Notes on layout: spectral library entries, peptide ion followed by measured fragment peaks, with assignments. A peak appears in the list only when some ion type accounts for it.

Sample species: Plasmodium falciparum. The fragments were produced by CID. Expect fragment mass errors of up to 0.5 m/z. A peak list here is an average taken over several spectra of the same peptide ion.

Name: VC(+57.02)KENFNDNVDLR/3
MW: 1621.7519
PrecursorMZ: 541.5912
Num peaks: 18
260.1 110 b(2)
288.3 835 y(2)
403.3 385 y(3)
447.0 137 b(7) 2+
499.2 155 b(4)-H2O
504.2 343 b(8) 2+
561.3 123 b(9) 2+
610.9 213 b(10) 2+
616.4 342 y(5)
617.3 93 y(5) M+1
631.4 85 b(5)
668.4 999 b(11) 2+
682.6 982 y(11) 2+
731.4 261 y(6)
732.4 86 y(6) M+1
762.6 724 y(12) 2+
778.5 77 b(6)
845.4 86 y(7)
Confidence in the match: very strong, 99%

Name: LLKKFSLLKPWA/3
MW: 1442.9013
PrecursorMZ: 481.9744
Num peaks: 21
199.1 111 a(2)
227.1 65 b(2)
359.3 27 b(6) 2+
373.3 108 y(3)
374.2 26 y(3) M+1
415.7 31 b(7) 2+
463.3 151 b(8)-H2O 2+
476.1 586 parent-H2O 3+
501.2 121 y(4)
502.3 24 y(4) M+1
536.6 104 b(9) 2+ or y(9)-H2O 2+
545.4 78 y(9) 2+
600.7 162 y(10)-H2O 2+ or y(10)-NH3 2+
609.6 999 y(10) 2+
612.4 22 b(5)-H2O
614.4 227 y(5)
615.4 72 y(5) M+1
666.1 360 y(11) 2+
678.0 195 b(11) 2+
727.3 31 y(6)
961.7 25 y(8)
Confidence in the match: very strong, 99%

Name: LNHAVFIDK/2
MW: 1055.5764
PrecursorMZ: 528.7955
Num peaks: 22
211.1 29 b(2)-NH3
228.1 32 b(2)
347.2 53 b(3)-H2O
365.3 46 b(3)
375.3 28 y(3)
415.4 592 y(7) 2+
436.1 42 b(4)
472.4 132 y(8) 2+
520.2 999 parent-H2O 2+
522.2 76 y(4)
523.2 11 y(4) M+1
621.3 95 y(5)
622.4 21 y(5) M+1
682.4 21 b(6)
692.4 147 y(6)
693.4 50 y(6) M+1
795.5 42 b(7)
796.5 20 b(7) M+1
829.4 138 y(7)
830.5 60 y(7) M+1
910.4 35 b(8)
911.4 25 b(8) M+1
Confidence in the match: very strong, 99%